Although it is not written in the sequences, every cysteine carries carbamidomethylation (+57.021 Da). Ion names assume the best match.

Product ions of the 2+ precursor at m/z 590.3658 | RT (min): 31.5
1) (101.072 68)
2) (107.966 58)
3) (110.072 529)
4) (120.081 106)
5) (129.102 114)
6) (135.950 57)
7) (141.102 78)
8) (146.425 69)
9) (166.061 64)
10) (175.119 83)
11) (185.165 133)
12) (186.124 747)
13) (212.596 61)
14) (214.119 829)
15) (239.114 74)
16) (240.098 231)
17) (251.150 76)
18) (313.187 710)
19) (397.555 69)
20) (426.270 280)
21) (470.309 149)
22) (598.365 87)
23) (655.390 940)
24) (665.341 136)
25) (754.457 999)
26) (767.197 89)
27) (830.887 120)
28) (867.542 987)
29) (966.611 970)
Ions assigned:
y1 +R: 175.12
y4 +PVV: 470.31
y5 +Q: 598.37
y6 +G: 655.39
y7 +V: 754.46
y8 +L: 867.54
y9 +V: 966.61
b2 +NV: 214.12
b3 +V: 313.19
b4 +L: 426.27
a2: 186.12
immonium Q: 101.07
Proposed sequence: NVVLVGQPVVR - very high
Protein: Zinc finger protein 350 (ZNF350, Q9GZX5) | Protein positions: 483-493 | Order taken from the database: N1-V2, P8-V10

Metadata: Source organism: Homo sapiens. Sample details: strain: U2OS; material: cells; method: Q Exactive HF; fraction: F5. Enzyme used for proteolysis: trypsin. The peptide ions were fragmented by HCD.